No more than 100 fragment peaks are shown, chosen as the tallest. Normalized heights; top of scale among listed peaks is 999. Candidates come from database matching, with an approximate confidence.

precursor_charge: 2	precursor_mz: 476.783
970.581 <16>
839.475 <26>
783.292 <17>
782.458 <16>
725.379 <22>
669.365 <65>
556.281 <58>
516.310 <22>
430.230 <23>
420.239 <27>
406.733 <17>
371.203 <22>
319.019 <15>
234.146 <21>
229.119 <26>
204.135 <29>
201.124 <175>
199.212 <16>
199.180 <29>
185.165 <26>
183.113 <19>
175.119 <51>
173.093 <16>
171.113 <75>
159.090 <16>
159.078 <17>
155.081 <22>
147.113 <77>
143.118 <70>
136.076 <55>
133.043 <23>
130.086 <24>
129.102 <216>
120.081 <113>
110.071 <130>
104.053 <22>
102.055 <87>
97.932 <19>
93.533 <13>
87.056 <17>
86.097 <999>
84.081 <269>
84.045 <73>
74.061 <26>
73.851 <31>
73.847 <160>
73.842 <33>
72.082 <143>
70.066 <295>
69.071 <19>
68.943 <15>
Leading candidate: IGIINAHSK (prob. 99%)
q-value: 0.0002; Species: Nematostella vectensis; Order not fixed by the main ion series: N5-A6
Ion assignments: imm(L/I) = 86.097; imm(K-17) = 84.081; y1-18 = 129.102; imm(H) = 110.071; y1 = 147.113; b2 = 171.113; a2 = 143.118; y6 = 669.365; y5 = 556.281; y8^2+ = 420.239; y8 = 839.475; y1-17 = 130.086; y3 = 371.203; y2 = 234.146; imm(N) = 87.056; y7 = 782.458

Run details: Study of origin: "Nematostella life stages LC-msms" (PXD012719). The material is from Nematostella vectensis. The proteins underwent trypsin digestion. Setup: Q Exactive, HCD.